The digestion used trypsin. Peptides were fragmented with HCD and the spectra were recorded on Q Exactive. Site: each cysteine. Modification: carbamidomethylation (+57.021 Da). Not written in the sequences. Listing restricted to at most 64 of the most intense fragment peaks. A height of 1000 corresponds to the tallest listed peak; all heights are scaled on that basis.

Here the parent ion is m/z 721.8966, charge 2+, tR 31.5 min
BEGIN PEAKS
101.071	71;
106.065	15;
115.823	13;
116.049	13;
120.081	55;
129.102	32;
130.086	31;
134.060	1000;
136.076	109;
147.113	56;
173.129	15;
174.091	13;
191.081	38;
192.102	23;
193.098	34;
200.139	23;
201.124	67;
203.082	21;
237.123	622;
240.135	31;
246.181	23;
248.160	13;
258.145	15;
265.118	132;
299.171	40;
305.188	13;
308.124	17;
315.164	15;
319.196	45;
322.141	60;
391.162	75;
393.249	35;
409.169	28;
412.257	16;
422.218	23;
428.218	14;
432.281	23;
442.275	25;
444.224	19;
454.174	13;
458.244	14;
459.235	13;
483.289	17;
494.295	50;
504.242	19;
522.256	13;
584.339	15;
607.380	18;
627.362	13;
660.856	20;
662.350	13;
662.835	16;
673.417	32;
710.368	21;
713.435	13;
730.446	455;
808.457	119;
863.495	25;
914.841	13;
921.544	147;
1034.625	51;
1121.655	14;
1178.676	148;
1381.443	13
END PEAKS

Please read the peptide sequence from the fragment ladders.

For the precursor at m/z 721.8966 in charge state 2+, the neutral mass is 1441.779 Da.

From a start of water plus a proton (19.018), the y ions read from the C-terminal end:
y1 147.113: +128.095 = K
y2 246.181: +99.068 = V
y3 393.249: +147.068 = F
y4 494.295: +101.046 = T
y5 607.380: +113.085 = L/I
y7 808.457: +201.077 = possibly N + S
y8 921.544: +113.087 = L/I
y9 1034.625: +113.081 = L/I
y10 1121.655: +87.030 = S
y11 1178.676: +57.021 = G
MH+ exceeds the last y ion by 264.11, corresponding to possibly T + Y

Starting from a proton (1.007), the b series reads from the N-terminus:
b2 265.118: +264.111 = possibly T + Y
b3 322.141: +57.023 = G
b4 409.169: +87.028 = S
b5 522.256: +113.087 = L/I

Partial sequence: (264.111 Da)GSLL(201.077 Da)LTFVK. L is written for L/I.

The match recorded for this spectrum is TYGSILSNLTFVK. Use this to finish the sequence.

TY weighs 264.111, for the gap of 264.111.
SN weighs 201.075, for the gap of 201.077.
Whole peptide: calculated 1441.782 Da, measured 1441.779.

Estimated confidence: secure
Peak labels: Imm-F = 120.08; y1-H2O = 129.10; y1-NH3 = 130.09; Imm-Y = 136.08; y1 = 147.11; int SI-CO = 173.13; int SI = 201.12; a2 = 237.12; int GSI-H2O = 240.14; y2 = 246.18; int GSI = 258.15; b2 = 265.12; int YGS = 308.12; int LSN = 315.16; b3 = 322.14; b4-H2O = 391.16; y3 = 393.25; b4 = 409.17; y4 = 494.30; b5-H2O = 504.24; b5 = 522.26; y5 = 607.38; y7 = 808.46; y8 = 921.54; y9 = 1034.63; y10 = 1121.66; y11 = 1178.68